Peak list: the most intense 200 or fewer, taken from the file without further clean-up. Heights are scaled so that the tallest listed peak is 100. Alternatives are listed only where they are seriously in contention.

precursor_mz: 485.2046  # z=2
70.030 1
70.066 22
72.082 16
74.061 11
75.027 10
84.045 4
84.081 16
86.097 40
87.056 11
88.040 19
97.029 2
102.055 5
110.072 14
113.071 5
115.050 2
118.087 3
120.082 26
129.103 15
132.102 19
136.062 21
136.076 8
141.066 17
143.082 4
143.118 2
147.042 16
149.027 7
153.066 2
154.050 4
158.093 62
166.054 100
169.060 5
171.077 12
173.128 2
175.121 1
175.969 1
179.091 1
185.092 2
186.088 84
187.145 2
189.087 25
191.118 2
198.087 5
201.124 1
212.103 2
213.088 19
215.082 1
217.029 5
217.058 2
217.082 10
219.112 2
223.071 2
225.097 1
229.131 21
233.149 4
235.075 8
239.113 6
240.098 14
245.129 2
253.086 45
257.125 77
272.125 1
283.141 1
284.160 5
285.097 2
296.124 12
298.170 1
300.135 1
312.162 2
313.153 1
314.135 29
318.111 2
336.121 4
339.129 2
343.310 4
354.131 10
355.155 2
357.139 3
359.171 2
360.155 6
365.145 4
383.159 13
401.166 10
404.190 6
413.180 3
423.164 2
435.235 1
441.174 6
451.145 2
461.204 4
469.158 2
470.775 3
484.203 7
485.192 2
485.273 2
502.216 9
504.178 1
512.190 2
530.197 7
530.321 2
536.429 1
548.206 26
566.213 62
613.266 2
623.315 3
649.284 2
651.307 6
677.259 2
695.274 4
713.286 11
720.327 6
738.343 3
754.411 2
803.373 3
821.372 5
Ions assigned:
70.07 → imm(P)
74.06 → imm(T)
87.06 → a1
88.04 → imm(D)
102.06 → y1-CH4SO
120.08 → imm(F)
143.08 → internal AA
158.09 → a2
166.05 → y1
169.06 → b2-NH3
185.09 → internal PD-CO
186.09 → b2
189.09 → y2-CH4SO
191.12 → internal AF-CO
213.09 → internal PD
217.08 → internal DT
219.11 → internal AF
229.13 → a3
235.08 → y2-H2O
239.11 → b3-H2O
240.10 → b3-NH3
245.13 → internal FP
253.09 → y2
257.13 → b3
296.12 → internal PDT-H2O
314.14 → internal PDT
336.12 → y3-H2O
354.13 → y3
360.16 → internal FPD
401.17 → internal PDTS
404.19 → b4
451.15 → y4-H2O
461.20 → internal FPDT
469.16 → y4
502.22 → y5-CH4SO
548.21 → y5-H2O
566.21 → y5
649.28 → y6-CH4SO
695.27 → y6-H2O
713.29 → y6
Likeliest peptide: NAAFPDTSM(+15.99), 99%
Chemical formula: C40H60N10O16S
Theoretical neutral mass: 968.3909 Da
Mass error: +3.8 ppm
Explained intensity: 67%
Backbone bonds with an ion: 7 of 8
Observed mass: 968.395 Da
Order not fixed by the main ion series: N1-A2

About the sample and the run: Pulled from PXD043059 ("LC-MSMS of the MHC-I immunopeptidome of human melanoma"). Sample from Homo sapiens. Recorded for this sample: extract: MHC class I immunoprecipitated peptides. Protease: none. Measurements were performed with orbitrap as the instrument.